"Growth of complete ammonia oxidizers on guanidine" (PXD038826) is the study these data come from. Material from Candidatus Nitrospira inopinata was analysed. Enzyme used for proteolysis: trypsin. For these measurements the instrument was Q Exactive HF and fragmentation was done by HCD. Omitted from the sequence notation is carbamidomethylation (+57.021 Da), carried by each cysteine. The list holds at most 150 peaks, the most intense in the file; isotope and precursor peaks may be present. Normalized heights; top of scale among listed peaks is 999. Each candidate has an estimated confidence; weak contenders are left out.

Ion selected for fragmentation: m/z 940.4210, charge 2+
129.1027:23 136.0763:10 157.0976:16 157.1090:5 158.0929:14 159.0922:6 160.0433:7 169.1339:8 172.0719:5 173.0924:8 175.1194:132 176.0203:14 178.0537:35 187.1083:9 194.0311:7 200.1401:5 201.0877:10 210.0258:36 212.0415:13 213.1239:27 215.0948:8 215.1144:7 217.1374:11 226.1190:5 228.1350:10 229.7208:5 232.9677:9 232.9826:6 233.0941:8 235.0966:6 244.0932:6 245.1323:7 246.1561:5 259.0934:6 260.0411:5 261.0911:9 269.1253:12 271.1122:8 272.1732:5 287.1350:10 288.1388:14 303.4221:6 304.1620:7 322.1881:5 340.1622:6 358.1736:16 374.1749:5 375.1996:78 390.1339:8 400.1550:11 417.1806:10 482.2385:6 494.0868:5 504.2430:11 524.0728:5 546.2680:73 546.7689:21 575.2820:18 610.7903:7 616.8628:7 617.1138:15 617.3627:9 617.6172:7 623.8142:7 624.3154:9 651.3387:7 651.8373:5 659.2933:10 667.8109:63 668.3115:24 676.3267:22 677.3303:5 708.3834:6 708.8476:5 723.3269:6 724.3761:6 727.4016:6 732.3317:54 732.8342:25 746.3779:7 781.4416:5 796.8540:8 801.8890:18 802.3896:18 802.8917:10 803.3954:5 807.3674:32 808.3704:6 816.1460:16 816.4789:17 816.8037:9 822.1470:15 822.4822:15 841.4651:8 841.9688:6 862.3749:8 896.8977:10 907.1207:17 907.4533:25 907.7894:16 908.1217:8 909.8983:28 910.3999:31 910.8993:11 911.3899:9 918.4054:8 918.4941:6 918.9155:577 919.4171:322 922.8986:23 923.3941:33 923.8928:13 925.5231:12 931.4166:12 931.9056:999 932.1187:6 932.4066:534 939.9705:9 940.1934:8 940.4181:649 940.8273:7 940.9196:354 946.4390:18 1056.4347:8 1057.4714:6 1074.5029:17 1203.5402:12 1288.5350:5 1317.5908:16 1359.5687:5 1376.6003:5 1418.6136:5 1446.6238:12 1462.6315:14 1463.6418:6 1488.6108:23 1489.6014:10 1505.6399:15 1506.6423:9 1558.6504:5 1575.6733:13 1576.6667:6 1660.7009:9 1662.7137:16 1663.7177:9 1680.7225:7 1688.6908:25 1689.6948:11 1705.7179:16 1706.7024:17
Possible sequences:
- [Carbamyl]-LMEENEQRMTAEAER, 0.90
Mods: carbamylation on the N-terminus; Molecular formula: C73H122N24O30S2; Theoretical neutral mass: 1878.8200 Da; Matched intensity: 66%; Protein match: ATP synthase subunit b (atpF, A0A0S4KST1); Location: 92-106; Residues the ladder does not order: none
Explained peaks:
- a1+, 129.1027
- b1+, 157.0976
- y1-H2O+, 157.1090
- y1-NH3+, 158.0929
- internal TA, 173.0924
- y1+, 175.1194
- internal AE, 201.0877
- internal MT, 233.0941
- internal EN, 244.0932
- internal EE, 259.0934
- internal ME, 261.0911
- y2-NH3+, 287.1350
- b2+, 288.1388
- y2+, 304.1620
- y3-NH3+, 358.1736
- y3+, 375.1996
- internal MEE, 390.1339
- b3+, 417.1806
- y8++, 482.2385
- y4+, 504.2430
- y9++, 546.2680
- y9++ M+1, 546.7689
- y5+, 575.2820
- y10++, 610.7903
- y11++, 667.8109
- y11++ M+1, 668.3115
- y6+, 676.3267
- y6+ M+1, 677.3303
- y12-H2O++, 723.3269
- y12++, 732.3317
- y12++ M+1, 732.8342
- y13++, 796.8540
- y7+, 807.3674
- y7+ M+1, 808.3704
- y14++, 862.3749
- p-H2O++, 931.4166
- p-NH3++, 931.9056
- p-NH3++ M+1, 932.4066
- p++, 940.4181
- p++ M+1, 940.9196
- y8-NH3+, 946.4390
- b8-NH3+, 1056.4347
- y9-NH3+, 1074.5029
- y10-NH3+, 1203.5402
- b10-NH3+, 1288.5350
- y11-NH3+, 1317.5908
- b11-NH3+, 1359.5687
- b11+, 1376.6003
- y12-NH3+, 1446.6238
- b12-NH3+, 1488.6108
- b12-NH3+ M+1, 1489.6014
- b12+, 1505.6399
- b12+ M+1, 1506.6423
- y13-NH3+, 1575.6733
- y13-NH3+ M+1, 1576.6667
- b14-NH3+, 1688.6908
- b14-NH3+ M+1, 1689.6948
- b14+, 1705.7179